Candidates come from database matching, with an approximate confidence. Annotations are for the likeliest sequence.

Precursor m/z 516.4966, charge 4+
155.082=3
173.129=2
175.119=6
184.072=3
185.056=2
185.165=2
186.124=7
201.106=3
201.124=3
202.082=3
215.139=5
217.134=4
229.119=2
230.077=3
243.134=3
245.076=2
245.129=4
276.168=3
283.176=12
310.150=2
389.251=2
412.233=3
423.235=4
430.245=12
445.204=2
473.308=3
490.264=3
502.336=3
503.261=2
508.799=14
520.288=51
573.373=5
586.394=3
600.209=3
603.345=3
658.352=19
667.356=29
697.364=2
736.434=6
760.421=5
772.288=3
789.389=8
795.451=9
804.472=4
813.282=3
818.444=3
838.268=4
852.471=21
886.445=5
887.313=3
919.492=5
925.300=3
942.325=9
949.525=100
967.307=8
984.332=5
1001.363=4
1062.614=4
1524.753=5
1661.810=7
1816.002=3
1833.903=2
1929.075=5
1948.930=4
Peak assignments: 155.082 = PG internal | 175.119 = y1 | 186.124 = GK internal | 202.082 = a2 | 215.139 = EL-CO internal | 217.134 = FP-CO internal | 230.077 = b2 | 243.134 = EL internal | 245.076 = DE internal | 245.129 = FP internal | 276.168 = y2 | 283.176 = PGK internal | 310.150 = TAH internal | 423.235 = y3 | 430.245 = PGKF internal | 503.261 = y4-NH3 | 520.288 = y4 | 667.356 = y5 | 697.364 = y12^2 | 795.451 = y6 | 852.471 = y7 | 949.525 = y8 | 984.332 = b9-NH3 | 1001.363 = b9 | 1062.614 = y9 | 1524.753 = y13 | 1661.810 = y14 | 1833.903 = y16 | 1948.930 = y17
Possible peptides:
1) NDTAHMSDELPGKFPFTR, probability 99%
Mods: none; Chemical formula: C90H135N25O29S; Calculated monoisotopic mass: 2061.9578 Da; Bond coverage: 14 of 17; Source protein: methylmalonyl-CoA mutase (NEMVEDRAFT_v1g238314, A7RHJ6); Residues whose order the peaks leave open: T3-A4, S7-E9

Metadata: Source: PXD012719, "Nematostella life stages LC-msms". Taxonomy: Nematostella vectensis. Proteolysis was carried out with trypsin. Spectra were acquired on Q Exactive. Peaks come from MaxQuant's processed lists, in which most multiply charged fragments are given as 1+.